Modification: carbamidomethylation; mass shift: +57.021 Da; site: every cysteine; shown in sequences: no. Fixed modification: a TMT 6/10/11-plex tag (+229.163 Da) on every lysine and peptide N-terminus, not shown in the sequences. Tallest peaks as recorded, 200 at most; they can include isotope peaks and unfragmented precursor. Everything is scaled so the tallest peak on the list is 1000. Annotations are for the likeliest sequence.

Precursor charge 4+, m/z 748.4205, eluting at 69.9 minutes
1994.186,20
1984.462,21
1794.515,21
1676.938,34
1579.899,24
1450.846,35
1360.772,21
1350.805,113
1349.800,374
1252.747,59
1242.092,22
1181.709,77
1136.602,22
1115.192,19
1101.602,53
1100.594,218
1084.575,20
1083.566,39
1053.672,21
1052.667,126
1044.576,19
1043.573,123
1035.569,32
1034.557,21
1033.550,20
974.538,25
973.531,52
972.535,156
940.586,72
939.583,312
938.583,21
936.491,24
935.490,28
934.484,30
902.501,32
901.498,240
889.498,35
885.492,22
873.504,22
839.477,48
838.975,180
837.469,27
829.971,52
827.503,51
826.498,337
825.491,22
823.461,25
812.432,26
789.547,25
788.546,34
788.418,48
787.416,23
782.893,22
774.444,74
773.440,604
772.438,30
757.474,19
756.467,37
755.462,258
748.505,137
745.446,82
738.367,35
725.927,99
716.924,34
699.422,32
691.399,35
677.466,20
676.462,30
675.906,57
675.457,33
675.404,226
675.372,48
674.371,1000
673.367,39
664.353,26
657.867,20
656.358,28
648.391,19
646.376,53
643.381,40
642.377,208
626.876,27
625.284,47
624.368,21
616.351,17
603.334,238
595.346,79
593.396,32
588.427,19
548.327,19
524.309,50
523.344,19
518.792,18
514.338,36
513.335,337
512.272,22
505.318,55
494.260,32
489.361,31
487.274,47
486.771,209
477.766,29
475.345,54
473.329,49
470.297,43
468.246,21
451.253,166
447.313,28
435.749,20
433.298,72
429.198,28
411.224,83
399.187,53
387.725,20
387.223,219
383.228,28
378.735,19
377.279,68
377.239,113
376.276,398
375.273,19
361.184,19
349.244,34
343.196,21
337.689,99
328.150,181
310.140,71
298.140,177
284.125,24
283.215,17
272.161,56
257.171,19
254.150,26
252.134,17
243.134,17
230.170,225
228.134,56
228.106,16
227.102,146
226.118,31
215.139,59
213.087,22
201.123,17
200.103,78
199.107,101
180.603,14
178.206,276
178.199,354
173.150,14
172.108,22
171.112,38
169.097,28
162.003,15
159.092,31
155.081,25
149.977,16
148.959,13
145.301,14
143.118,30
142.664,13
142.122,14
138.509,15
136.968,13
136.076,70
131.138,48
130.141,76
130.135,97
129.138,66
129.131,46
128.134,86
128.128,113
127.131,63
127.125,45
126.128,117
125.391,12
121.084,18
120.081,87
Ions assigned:
| m/z | ion |
|---|---|
| 376.28 | y1 +K |
| 513.34 | y2 +H |
| 257.17 | y2++ |
| 642.38 | y3 +E |
| 755.46 | y4 +L |
| 826.50 | y5 +A |
| 939.58 | y6 +L |
| 470.30 | y6++ |
| 1052.67 | y7 +I |
| 1181.71 | y8 +E |
| 1252.75 | y9 +A |
| 626.88 | y9++ |
| 1349.80 | y10 +P |
| 675.40 | y10++ |
| 1450.85 | y11 +T |
| 725.93 | y11++ |
| 1579.90 | y12 +E |
| 1676.94 | y13 +P |
| 838.98 | y13++ |
| 889.50 | y14++ +T |
| 377.24 | b1 +F |
| 603.33 | b3 +PE |
| 674.37 | b4 +A |
| 773.44 | b5 +V |
| 901.50 | b6 +Q |
| 972.54 | b7 +A |
| 1043.57 | b8 +A |
| 1100.59 | b9 +G |
| 624.37 | y3-H2O |
| 716.92 | y11-H2O++ |
| 829.97 | y13-H2O++ |
| 656.36 | b4-H2O |
| 1083.57 | b9-NH3 |
| 349.24 | a1 |
| 646.38 | a4 |
| 745.45 | a5 |
| 873.50 | a6 |
| 143.12 | int AV-CO |
| 169.10 | int PA |
| 171.11 | int AV |
| 172.11 | int QA-CO |
| 199.11 | int TP |
| 200.10 | int QA |
| 215.14 | int LT |
| 227.10 | int PE |
| 228.13 | int VQ |
| 243.13 | int EI |
| 254.15 | int GLT-H2O |
| 272.16 | int GLT |
| 298.14 | int PEA |
| 310.14 | int TPE-H2O |
| 328.15 | int TPE |
| 343.20 | int AGLT |
| 399.19 | int ETPA |
| 411.22 | int PAEI |
| 429.20 | int TPET |
| 524.31 | int PAEIL |
| 595.35 | int PAEILA |
| 625.28 | int PETPAE |
| 120.08 | immonium F |
| 230.17 | cleaved tag |
| 126.13 | reporter ion |
| 127.13 | reporter ion |
| 127.13 | reporter ion |
| 128.13 | reporter ion |
| 128.13 | reporter ion |
| 129.13 | reporter ion |
| 129.14 | reporter ion |
| 130.14 | reporter ion |
| 130.14 | reporter ion |
| 131.14 | reporter ion |
| 121.08 | immonium F M+1 |
| 228.11 | int PE M+1 |
| 377.28 | y1 M+1 |
| 514.34 | y2 M+1 |
| 643.38 | y3 M+1 |
| 675.37 | b4 M+1 |
| 675.91 | y10++ M+1 |
| 756.47 | y4 M+1 |
| 757.47 | y4 M+2 |
| 774.44 | b5 M+1 |
| 827.50 | y5 M+1 |
| 839.48 | y13++ M+1 |
| 902.50 | b6 M+1 |
| 940.59 | y6 M+1 |
| 973.53 | b7 M+1 |
| 974.54 | b7 M+2 |
| 1044.58 | b8 M+1 |
| 1053.67 | y7 M+1 |
| 1084.58 | b9-NH3 M+1 |
| 1101.60 | b9 M+1 |
| 1350.81 | y10 M+1 |
What it could be:
1. FPEAVQAAGLTPETPAEILALEHK	99%
PTMs: only the fixed ones
Molecular formula: C131[13C]8H222N30[15N]2O40
Monoisotopic mass: 2989.6530 Da
Precursor error: -0.0 ppm
Bonds covered: 22 of 23
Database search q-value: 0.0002
Protein match: Threonine synthase-like 2 (Thnsl2, Q80W22)
Organism: Mus musculus
Measured neutral mass: 2989.653 Da
Order not fixed by the main ion series: P2-E3

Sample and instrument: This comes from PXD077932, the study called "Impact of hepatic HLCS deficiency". The sample material stems from Mus musculus. Experimental condition: run type: fraction series; material: liver; genotype: Hlcs floxed; time: 24 h fasted; tmt mix: eGFP-injected control and iCre-injected Hlcs liver knockout; fraction: 7. Proteins were proteolysed with trypsin. Instrument: Orbitrap Fusion Lumos (fragmentation by HCD).